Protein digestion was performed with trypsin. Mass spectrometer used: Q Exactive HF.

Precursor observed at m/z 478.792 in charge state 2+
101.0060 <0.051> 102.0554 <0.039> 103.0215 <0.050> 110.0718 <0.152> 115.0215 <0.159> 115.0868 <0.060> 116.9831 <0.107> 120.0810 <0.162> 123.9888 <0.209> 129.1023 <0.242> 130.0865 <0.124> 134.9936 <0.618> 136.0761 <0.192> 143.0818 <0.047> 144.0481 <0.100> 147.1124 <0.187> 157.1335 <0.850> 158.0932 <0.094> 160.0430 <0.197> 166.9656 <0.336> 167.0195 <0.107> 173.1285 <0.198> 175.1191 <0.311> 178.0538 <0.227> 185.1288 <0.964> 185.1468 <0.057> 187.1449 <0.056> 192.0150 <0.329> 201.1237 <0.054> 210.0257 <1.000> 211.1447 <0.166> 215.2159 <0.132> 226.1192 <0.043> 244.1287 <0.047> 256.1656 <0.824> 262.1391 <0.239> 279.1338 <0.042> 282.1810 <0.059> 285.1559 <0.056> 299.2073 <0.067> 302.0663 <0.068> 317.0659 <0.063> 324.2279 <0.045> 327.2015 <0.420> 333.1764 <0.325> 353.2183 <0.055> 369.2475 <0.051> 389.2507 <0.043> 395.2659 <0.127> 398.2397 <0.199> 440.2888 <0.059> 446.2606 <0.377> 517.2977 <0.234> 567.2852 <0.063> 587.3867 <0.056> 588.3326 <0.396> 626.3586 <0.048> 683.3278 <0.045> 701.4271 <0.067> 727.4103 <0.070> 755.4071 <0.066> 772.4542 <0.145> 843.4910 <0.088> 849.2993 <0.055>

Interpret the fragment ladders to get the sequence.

Since the precursor at m/z 478.792 has charge 2+, its neutral mass is 955.569 Da.

Stepping through the y ions from the C-terminus, beginning from water plus a proton (19.018):
y1 147.1124: +128.0946 = K
y2 262.1391: +115.0267 = D
y3 333.1764: +71.0373 = A
y4 446.2606: +113.0842 = L/I
y5 517.2977: +71.0371 = A
y6 588.3326: +71.0349 = A
y8 772.4542: +184.1216 = tentatively A + L/I, order unknown
y9 843.4910: +71.0368 = A
Between the last y ion and the whole peptide (MH+): 113.09 = L/I

In the b series, reading runs from the N-terminus and begins at a proton (1.007):
b2 185.1288: +184.1215 = tentatively A + L/I, order unknown
b3 256.1656: +71.0368 = A
b4 369.2475: +113.0819 = L/I
b5 440.2888: +71.0413 = A

We match the spectrum to IAALAALADK, calculated mass 955.570 Da. Caveat: nothing in these steps tells L from I.

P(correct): 0.99
Identified fragments:
internal-AA-CO 115.09
y1-H2O 129.10
y1-NH3 130.09
internal-AA 143.08
y1 147.11
a2 157.13
b2 185.13
y2-H2O 244.13
b3 256.17
y2 262.14
internal-AALA 327.20
y3 333.18
b4 369.25
b5 440.29
y4 446.26
y5 517.30
y6 588.33
y8 772.45
y9 843.49